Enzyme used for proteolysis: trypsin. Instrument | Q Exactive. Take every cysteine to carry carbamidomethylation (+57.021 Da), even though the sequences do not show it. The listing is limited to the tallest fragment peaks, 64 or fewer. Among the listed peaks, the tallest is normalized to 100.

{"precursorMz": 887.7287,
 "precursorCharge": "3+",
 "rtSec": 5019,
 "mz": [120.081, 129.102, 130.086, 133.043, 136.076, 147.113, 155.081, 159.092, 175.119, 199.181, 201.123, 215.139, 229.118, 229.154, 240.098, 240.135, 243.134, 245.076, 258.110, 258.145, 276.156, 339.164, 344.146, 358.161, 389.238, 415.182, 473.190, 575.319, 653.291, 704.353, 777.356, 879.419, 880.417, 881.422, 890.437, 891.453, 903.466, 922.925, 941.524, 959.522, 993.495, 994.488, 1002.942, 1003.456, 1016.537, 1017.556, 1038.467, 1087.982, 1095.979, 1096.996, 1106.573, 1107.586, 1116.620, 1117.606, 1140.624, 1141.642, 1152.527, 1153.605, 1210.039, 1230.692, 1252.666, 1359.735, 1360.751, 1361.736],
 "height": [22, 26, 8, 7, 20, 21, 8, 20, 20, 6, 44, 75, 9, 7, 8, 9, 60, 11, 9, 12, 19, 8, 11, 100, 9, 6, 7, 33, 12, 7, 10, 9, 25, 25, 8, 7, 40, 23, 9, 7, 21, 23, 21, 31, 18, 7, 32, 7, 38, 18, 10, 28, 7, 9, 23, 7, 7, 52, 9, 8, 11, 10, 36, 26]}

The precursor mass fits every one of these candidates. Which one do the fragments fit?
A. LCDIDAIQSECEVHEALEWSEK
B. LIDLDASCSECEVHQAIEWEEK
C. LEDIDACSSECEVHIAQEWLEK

C, LEDIDACSSECEVHIAQEWLEK. Number of matched b and y ions: 2 for A, 2 for B and 18 for C.

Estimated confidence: confident, 99%
Identified fragments:
129.10,y1-H2O
130.09,y1-NH3
133.04,C(cam) immonium
147.11,y1
159.09,W immonium
201.12,int DI-CO
215.14,a2
229.12,int DI
243.13,b2
245.08,int ED
258.15,y2-H2O
276.16,y2
344.15,int DID
358.16,b3
389.24,y3
415.18,int DIDA
473.19,int EDID
575.32,y4
704.35,y5
879.42,y14^2
903.47,y7
922.93,y15^2
1002.94,y16^2
1016.54,y8
1038.47,y17^2
1095.98,y18^2
1152.53,y19^2
1153.61,y9
1210.04,y20^2
1252.67,y10
Probable co-eluting peptide: EQVFSTYSDNQPGVLIQVYEGER, 3+, precursor 886.76. Ions: y1 175.12, b2 258.11, y5 653.29, y7 880.42, y8 993.50, y12 1359.74